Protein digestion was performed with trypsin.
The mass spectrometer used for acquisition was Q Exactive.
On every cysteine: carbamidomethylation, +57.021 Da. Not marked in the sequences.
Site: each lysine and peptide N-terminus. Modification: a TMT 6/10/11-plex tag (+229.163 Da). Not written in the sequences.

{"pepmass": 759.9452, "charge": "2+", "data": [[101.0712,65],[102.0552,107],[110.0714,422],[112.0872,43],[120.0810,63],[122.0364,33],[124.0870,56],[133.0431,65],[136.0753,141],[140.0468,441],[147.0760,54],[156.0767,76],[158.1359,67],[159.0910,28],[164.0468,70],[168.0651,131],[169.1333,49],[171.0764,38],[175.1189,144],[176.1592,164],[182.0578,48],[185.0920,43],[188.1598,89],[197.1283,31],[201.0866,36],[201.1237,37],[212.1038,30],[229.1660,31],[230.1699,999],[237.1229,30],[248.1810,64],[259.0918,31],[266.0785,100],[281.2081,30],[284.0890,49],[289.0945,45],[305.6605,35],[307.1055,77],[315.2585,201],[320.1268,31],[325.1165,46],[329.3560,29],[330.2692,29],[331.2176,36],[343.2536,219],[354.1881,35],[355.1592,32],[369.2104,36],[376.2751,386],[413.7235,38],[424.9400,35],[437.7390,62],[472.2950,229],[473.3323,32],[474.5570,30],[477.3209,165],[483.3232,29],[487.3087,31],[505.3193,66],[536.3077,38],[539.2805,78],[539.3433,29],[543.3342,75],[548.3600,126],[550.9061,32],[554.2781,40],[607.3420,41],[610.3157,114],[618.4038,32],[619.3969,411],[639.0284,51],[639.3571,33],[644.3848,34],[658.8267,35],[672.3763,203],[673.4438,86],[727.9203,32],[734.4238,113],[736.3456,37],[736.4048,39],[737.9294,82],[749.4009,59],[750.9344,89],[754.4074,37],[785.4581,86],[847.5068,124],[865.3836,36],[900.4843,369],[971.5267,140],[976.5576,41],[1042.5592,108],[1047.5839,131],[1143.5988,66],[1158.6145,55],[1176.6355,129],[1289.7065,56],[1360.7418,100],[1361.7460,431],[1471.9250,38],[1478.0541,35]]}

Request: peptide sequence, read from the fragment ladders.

In neutral form, the 2+ precursor at m/z 759.9452 has a mass of 1517.876 Da.

Here is the y series, read from the C-terminus and starting from water plus a proton (19.018):
y1 376.2751: +357.2573 = K(+229.16)
y2 477.3209: +101.0458 = T
y3 548.3600: +71.0391 = A
y4 619.3969: +71.0369 = A
y5 734.4238: +115.0269 = D
y6 847.5068: +113.0830 = L/I
y7 976.5576: +129.0508 = E
y8 1047.5839: +71.0263 = A
y9 1176.6355: +129.0516 = E
Subtracting the last y ion from MH+: 342.25 = L/I with the terminal +229.16

b series, reading in from the N-terminus, initial value a proton (1.007):
b1 343.2536: +342.2463 = L/I with the terminal +229.16
b2 472.2950: +129.0414 = E
b3 543.3342: +71.0392 = A
b4 672.3763: +129.0421 = E
b5 785.4581: +113.0818 = L/I
b6 900.4843: +115.0262 = D
b7 971.5267: +71.0424 = A
b8 1042.5592: +71.0325 = A
b9 1143.5988: +101.0396 = T
Remainder from the last b ion to MH+ minus water: 357.27 = K(+229.16)

The assignment is IEAELDAATK, and calculation gives its mass as 1517.871 Da. The mass differences alone cannot distinguish L from I.

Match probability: 0.99
Interpreted peaks: 230.1699 is whole tag; 619.3969 is y4; 376.2751 is y1; 900.4843 is b6; 472.2950 is b2; 343.2536 is b1; 672.3763 is b4; 315.2585 is a1; 477.3209 is y2; 971.5267 is b7; 1047.5839 is y8; 1176.6355 is y9; 548.3600 is y3; 847.5068 is y6; 734.4238 is y5; 1042.5592 is b8; 102.0552 is imm E; 750.9344 is precursor-H2O++; 785.4581 is b5; 543.3342 is b3; 1143.5988 is b9; 1158.6145 is y9-H2O; 976.5576 is y7; 644.3848 is a4